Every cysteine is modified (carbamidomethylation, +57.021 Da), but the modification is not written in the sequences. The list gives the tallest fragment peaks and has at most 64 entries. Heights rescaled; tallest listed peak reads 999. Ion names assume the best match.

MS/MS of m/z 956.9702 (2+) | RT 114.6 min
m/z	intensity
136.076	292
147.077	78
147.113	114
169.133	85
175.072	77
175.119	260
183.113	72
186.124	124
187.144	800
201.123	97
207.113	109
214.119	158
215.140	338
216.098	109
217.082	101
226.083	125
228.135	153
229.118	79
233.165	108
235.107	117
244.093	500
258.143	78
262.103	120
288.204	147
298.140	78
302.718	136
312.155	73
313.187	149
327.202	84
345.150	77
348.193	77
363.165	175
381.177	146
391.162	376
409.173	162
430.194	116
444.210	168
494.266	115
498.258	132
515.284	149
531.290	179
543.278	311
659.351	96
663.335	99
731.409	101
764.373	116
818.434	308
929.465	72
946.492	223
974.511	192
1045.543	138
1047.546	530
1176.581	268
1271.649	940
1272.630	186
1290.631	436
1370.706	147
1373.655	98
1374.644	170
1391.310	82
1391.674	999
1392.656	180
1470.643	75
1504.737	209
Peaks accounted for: a2 at 147.077; b2 at 175.072; y1 at 175.119; internal SL-H2O at 183.113; internal IT-CO at 187.144; internal SL at 201.123; internal SF-CO at 207.113; internal IT at 215.140; internal TN at 216.098; internal LN at 228.135; internal SF at 235.107; b3-H2O at 244.093; b3 at 262.103; y2 at 288.204; internal SFI at 348.193; a4 at 381.177; b4-H2O at 391.162; b4 at 409.173; y4 at 531.290; y6 at 731.409; y7 at 818.434; y8-NH3 at 929.465; y8 at 946.492; y9 at 1047.546; y10 at 1176.581; y11-H2O at 1272.630; y11 at 1290.631; y12-H2O at 1373.655; y12-NH3 at 1374.644; y12 at 1391.674; y13 at 1504.737
Likeliest peptide: SSSFITNETQSSLNELR, probability 99%
Elemental formula: C79H129N23O32
Theoretical neutral mass: 1911.9174 Da
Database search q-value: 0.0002
Protein's organism: Caenorhabditis elegans
Precursor neutral mass: 1911.926 Da
Probable co-eluting peptide: TDINVVPEAPITSTNVDK, 2+, precursor 957.00. Ions: y1 at 147.113; b2 at 217.082; b4 at 444.210; b5 at 543.278; y6 at 663.335; y9 at 974.511; y12 at 1271.649

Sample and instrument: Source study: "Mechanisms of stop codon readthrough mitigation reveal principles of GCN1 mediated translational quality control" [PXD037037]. Species listed for the study: Caenorhabditis elegans and Homo sapiens. Proteolysis was carried out with trypsin. MS2 spectra: HCD, acquired on Q Exactive HF.